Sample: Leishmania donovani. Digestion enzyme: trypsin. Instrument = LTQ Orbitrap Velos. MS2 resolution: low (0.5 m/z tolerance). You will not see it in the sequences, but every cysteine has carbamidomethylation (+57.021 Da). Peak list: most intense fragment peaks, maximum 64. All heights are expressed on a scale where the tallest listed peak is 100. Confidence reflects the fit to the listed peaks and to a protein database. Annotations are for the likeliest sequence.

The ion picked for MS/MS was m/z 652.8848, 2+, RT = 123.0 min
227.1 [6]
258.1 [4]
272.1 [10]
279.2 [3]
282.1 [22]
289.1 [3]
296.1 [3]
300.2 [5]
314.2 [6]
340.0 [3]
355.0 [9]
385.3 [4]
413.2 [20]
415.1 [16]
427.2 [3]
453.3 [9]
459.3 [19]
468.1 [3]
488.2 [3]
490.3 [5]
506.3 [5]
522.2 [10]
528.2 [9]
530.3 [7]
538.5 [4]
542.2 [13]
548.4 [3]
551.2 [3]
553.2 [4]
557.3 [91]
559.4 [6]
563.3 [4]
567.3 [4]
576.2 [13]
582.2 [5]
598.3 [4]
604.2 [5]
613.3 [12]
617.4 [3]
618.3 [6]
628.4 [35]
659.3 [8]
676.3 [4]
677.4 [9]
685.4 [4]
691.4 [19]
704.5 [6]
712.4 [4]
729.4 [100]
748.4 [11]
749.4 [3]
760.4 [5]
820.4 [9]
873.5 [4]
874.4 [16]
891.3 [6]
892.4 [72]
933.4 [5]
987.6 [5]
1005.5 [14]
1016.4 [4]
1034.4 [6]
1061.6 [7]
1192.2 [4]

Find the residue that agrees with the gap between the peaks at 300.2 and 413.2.
The difference is 113.0, which corresponds to leucine or isoleucine (L/I), residue mass 113.1.

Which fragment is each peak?
y5 at 557.3 | y6 at 628.4 | y7 at 729.4 | y8 at 892.4 | y9 at 1005.5 | b3 at 300.2 | b4 at 413.2 | b5 at 576.2 | b6 at 677.4 | b7 at 748.4 | y7-NH3 at 712.4 | y8-H2O at 874.4 | y9-H2O at 987.6 | b3-H2O at 282.1 | b6-H2O at 659.3 | a3 at 272.1 | a4 at 385.3 | a5 at 548.4 | b7 iso1 at 749.4

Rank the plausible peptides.
VSILYTAPTAIR
Confidence: almost certain
Could also be: none in contention

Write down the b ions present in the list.
b3, b4, b5, b6 and b7.

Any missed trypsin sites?
None.